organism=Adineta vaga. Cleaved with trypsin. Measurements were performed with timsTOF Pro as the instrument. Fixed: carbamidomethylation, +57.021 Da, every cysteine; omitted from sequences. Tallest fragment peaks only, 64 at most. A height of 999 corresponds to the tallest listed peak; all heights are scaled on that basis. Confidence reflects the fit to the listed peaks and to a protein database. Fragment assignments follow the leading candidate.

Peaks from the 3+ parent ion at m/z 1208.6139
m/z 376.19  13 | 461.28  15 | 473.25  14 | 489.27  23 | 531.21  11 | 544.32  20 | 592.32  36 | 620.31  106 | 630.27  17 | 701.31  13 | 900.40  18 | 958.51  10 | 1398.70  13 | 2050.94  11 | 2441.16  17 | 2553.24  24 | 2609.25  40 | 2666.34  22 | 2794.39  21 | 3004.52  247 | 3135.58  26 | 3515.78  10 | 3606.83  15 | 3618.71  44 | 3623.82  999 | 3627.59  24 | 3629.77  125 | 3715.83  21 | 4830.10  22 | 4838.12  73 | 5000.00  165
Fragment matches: 2553.24 is y23; 2666.34 is y24 +L; 2794.39 is y26 +GA; 3004.52 is y28 +PI; 3135.58 is y29 +M; 376.19 is b3 +LFD; 489.27 is b4 +L; 620.31 is b5 +M; 958.51 is b9; 461.28 is a4; 592.32 is a5; 3623.82 is parent
Assignment: LFDLMPIGALIDNEVLCIHGGLSPDIGTIDQMR (prob. 60%)
Observed mass: 3622.820 Da